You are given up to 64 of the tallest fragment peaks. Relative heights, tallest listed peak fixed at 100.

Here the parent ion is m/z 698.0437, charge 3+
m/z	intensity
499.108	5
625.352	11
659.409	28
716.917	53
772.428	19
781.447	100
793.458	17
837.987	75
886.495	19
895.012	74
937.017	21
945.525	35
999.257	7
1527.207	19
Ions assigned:
ion	m/z
y_11^2	659.409
y_12^2	716.917
y_13-18^2	772.428
y_13^2	781.447
y_6	793.458
y_14^2	837.987
y_15-17^2	886.495
y_15^2	895.012
y_16-17^2	937.017
y_16^2	945.525
Shortlist:
1) DSTNLEDAARLLLETKFR, high
Modifications: none
Formula: C90H150N26O31
Monoisotopic mass: 2091.0960 Da
Precursor error: +6.3 ppm
Bond coverage: 7 of 17
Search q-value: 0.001

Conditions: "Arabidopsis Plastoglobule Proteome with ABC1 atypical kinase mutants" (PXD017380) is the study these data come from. The sample was obtained from Arabidopsis thaliana. The sample: strain: Col-0; time: 2.5 weeks growth; medium: soil, 16 hour photoperiod. Protease for the digest: trypsin. Spectra were acquired on Q Exactive.